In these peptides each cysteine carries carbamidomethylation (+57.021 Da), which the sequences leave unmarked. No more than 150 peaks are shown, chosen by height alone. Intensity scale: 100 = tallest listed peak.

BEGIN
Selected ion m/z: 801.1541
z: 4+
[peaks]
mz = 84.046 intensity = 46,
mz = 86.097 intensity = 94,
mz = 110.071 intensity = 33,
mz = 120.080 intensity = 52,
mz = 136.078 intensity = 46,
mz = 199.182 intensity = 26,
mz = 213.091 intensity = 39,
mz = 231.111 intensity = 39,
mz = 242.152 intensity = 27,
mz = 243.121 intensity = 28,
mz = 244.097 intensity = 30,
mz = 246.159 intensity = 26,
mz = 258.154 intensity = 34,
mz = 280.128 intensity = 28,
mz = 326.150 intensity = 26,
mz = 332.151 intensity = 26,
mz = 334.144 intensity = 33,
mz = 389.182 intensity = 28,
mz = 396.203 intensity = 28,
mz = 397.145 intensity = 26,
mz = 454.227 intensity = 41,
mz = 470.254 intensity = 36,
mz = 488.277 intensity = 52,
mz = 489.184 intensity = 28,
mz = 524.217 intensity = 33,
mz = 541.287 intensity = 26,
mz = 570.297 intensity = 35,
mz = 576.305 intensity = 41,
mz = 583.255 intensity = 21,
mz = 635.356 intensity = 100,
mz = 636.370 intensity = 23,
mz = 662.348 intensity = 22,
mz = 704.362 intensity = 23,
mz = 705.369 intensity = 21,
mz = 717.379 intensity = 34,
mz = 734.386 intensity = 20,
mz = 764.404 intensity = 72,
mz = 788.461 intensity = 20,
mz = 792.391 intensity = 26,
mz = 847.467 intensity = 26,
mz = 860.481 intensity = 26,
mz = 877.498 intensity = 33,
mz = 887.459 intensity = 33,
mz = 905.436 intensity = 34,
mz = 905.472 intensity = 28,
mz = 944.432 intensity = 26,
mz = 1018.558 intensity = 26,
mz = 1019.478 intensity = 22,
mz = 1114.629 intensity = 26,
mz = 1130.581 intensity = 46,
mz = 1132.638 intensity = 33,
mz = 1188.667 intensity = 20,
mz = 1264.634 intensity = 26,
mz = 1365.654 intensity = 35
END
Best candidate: LHPDLQSNLLQVDSEFTEEEIEFLEAR 0.90
Modifications: none; Elemental formula: C141H217N35O50; Mass error: +11.2 ppm; Matched intensity: 36%; Backbone bonds with an ion: 9 of 26; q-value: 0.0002; Organism: Homo sapiens; Residues the ladder does not order: L1-L5, L9-F16, T17-I21, L24-E25, A26-R27
Fragment matches: [(246.16, "y_2+"), (488.28, "y_4+"), (635.36, "y_5+"), (764.40, "y_6+"), (1365.65, "y_11+"), (576.31, "b_5+"), (704.36, "b_6+"), (396.20, "b_7++"), (905.44, "b_8+"), (454.23, "int(PDLQ)"), (86.10, "imm(L/I)"), (110.07, "imm(H)"), (120.08, "imm(F)"), (705.37, "b_6+ M+1")]

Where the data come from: Taxonomy: Homo sapiens. Cleavage enzyme: trypsin. Spectra were acquired on TripleTOF 5600.